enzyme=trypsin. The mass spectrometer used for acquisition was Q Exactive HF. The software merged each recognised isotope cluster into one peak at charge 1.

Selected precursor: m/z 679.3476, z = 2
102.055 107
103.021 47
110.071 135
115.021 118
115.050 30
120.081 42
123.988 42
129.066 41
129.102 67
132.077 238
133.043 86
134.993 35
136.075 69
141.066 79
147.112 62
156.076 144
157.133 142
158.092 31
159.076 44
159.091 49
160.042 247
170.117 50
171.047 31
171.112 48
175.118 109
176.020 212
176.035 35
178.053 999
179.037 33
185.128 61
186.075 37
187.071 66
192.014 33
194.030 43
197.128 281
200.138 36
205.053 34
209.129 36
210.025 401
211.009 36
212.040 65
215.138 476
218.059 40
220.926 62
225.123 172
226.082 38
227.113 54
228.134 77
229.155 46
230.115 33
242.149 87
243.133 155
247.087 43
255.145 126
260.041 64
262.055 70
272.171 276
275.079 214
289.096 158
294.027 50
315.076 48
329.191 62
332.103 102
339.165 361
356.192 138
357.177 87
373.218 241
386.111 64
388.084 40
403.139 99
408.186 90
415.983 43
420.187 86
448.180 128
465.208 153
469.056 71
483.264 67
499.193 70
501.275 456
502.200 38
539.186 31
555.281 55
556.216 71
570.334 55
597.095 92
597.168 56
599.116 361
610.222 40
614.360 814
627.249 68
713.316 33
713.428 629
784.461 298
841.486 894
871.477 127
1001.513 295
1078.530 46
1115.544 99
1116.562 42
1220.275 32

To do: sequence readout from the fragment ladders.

Precursor record: m/z 679.3476 | charge 2+ | neutral mass 1356.681 Da.

y ladder, read from the C-terminal end, beginning with water plus a proton (19.018):
y1 175.118: +156.100 = R
y2 272.171: +97.053 = P
y3 373.218: +101.047 = T
y4 501.275: +128.057 = Q
y5 614.360: +113.085 = L/I
y6 713.428: +99.068 = V
y7 784.461: +71.033 = A
y8 841.486: +57.025 = G
y9 1001.513: +160.027 = C(+57.02)
Last y -> MH+ (whole peptide): 356.17 = a gap, left open

Series: b; read from: N-terminus; start: a proton (1.007):
b2 243.133: +242.126 = a gap that could be E + L/I, or K + N
b3 357.177: +114.044 = N

Reading, N- to C-terminus: [gap 242.126]NC[+57.0215]GAVLQTPR (unresolved stretches are given as masses). Any L could be I.

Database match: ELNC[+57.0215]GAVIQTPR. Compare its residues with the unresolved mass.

242.126 Da is EL, whose residues add up to 242.127.
Its calculated mass is 1356.682 Da, and the precursor gives 1356.681.

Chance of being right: 0.99
Matched peaks: 175.118 y1 | 272.171 y2 | 373.218 y3 | 501.275 y4 | 614.360 y5 | 713.428 y6 | 784.461 y7 | 841.486 y8 | 1001.513 y9 | 243.133 b2 | 357.177 b3 | 158.092 y1-NH3 | 255.145 y2-NH3 | 356.192 y3-NH3 | 483.264 y4-H2O | 225.123 b2-H2O | 339.165 b3-H2O | 499.193 b4-H2O | 556.216 b5-H2O | 627.249 b6-H2O | 102.055 a1 | 215.138 a2 | 129.066 internal GA | 171.112 internal AV | 200.138 internal LN-CO | 218.059 internal C[+57.0215]G | 228.134 internal LN | 242.149 internal IQ | 247.087 internal NC[+57.0215]-CO | 275.079 internal NC[+57.0215] | 289.096 internal C[+57.0215]GA | 332.103 internal NC[+57.0215]G | 403.139 internal NC[+57.0215]GA | 133.043 Imm-C(cam)